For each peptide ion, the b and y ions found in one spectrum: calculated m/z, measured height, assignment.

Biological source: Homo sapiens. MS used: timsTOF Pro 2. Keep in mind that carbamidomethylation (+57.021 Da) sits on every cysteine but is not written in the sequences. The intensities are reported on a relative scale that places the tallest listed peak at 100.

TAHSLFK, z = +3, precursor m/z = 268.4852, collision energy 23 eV
294.181 -> 88 <y2>
316.182 -> 95 <y5²⁺>
397.183 -> 58 <b4>
407.265 -> 88 <y3>
494.297 -> 100 <y4>
631.356 -> 80 <y5>

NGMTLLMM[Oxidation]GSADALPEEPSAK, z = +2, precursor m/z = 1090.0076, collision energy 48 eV
402.235 -> 57 <y4>
531.277 -> 93 <y5>
630.328 -> 38 <b6>
660.320 -> 49 <y6>
757.373 -> 100 <y7>
761.368 -> 48 <b7>
870.457 -> 42 <y8>
941.494 -> 52 <y9>
965.425 -> 48 <b9>
1056.521 -> 66 <y10>
1127.558 -> 48 <y11>
1271.611 -> 42 <y13>
1418.647 -> 80 <y14>
1422.643 -> 25 <b14>

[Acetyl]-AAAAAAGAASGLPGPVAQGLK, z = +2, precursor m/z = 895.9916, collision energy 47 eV
327.166 -> 100 <b4>
398.203 -> 3 <b5>
469.241 -> 40 <b6>
516.314 -> 31 <y5>
526.262 -> 43 <b7>
597.299 -> 66 <b8>
668.336 -> 41 <b9>
712.435 -> 16 <y7>
755.368 -> 36 <b10>
866.509 -> 64 <y9>
979.594 -> 9 <y10>
1036.615 -> 41 <y11>
1123.647 -> 7 <y12>
1194.684 -> 16 <y13>
1265.721 -> 12 <y14>
1322.743 -> 24 <y15>
1393.780 -> 17 <y16>
1464.817 -> 19 <y17>

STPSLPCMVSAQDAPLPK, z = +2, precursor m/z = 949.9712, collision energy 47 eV
244.166 -> 87 <y2>
286.140 -> 100 <b3>
357.250 -> 92 <y3>
373.172 -> 96 <b4>
454.302 -> 62 <y4>
486.256 -> 75 <b5>
525.340 -> 79 <y5>
583.309 -> 78 <b6>
640.366 -> 39 <y6>
768.425 -> 64 <y7>
839.462 -> 52 <y8>
874.380 -> 28 <b8>
926.494 -> 49 <y9>
1025.563 -> 36 <y10>
1316.634 -> 46 <y12>
1374.603 -> 8 <b13>
1413.687 -> 67 <y13>
1445.640 -> 21 <b14>

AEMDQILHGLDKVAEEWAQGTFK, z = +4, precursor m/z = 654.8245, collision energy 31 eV
452.250 -> 7 <y4>
651.346 -> 50 <y6>
837.425 -> 52 <y7>
966.468 -> 14 <y8>
1021.539 -> 100 <y18²⁺>
1095.510 -> 30 <y9>
1166.548 -> 51 <y10>
1265.616 -> 21 <y11>